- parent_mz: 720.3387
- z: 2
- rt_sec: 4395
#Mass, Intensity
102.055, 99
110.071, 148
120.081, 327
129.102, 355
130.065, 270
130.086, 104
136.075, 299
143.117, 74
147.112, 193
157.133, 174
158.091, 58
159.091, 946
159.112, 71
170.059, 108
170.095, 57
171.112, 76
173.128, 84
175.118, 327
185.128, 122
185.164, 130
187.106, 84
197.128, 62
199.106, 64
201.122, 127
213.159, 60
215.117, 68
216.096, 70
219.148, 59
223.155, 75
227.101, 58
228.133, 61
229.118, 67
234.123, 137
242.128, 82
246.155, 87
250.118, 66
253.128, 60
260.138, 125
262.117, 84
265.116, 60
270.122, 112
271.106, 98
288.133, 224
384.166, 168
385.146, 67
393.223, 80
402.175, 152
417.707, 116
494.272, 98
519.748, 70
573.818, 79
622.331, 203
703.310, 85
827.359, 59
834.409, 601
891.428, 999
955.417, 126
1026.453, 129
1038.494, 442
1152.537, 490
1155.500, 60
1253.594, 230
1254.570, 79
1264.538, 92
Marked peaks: [(175.118, "y1 +R"), (246.155, "y2 +A"), (393.223, "y3 +F"), (494.272, "y4 +T"), (622.331, "y5 +Q"), (834.409, "y7 +PD"), (417.707, "y7(2+)"), (891.428, "y8 +G"), (1038.494, "y9 +F"), (519.748, "y9(2+)"), (1152.537, "y10 +N"), (1253.594, "y11 +T"), (288.133, "b2 +WT"), (402.175, "b3 +N"), (703.310, "b6 +FGP"), (158.091, "y1-17"), (270.122, "b2-18"), (384.166, "b3-18"), (385.146, "b3-17"), (260.138, "a2"), (216.096, "int. TN"), (234.123, "int. NF-28"), (262.117, "int. NF"), (120.081, "immonium F"), (159.091, "immonium W")]
Interpretation: WTNFGPDQTFAR
Estimated confidence: 99%
Next best: n/a
Formula: C66H90N18O19 | Mass error: -0.1 ppm | Matched intensity: 60% | Residues whose order the peaks leave open: none

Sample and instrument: The biological source of the sample is Marchantia polymorpha. Experimental condition: run type: fraction series; material: thallus with rhizoids; pooled conditions: Tak-1, Tak-2, Mpfer-1, Mpmri-1; extract: strong cation exchange fractionation; fraction: SCX fraction 8. Proteins were proteolysed with trypsin. Instrument: Q Exactive Plus, HCD.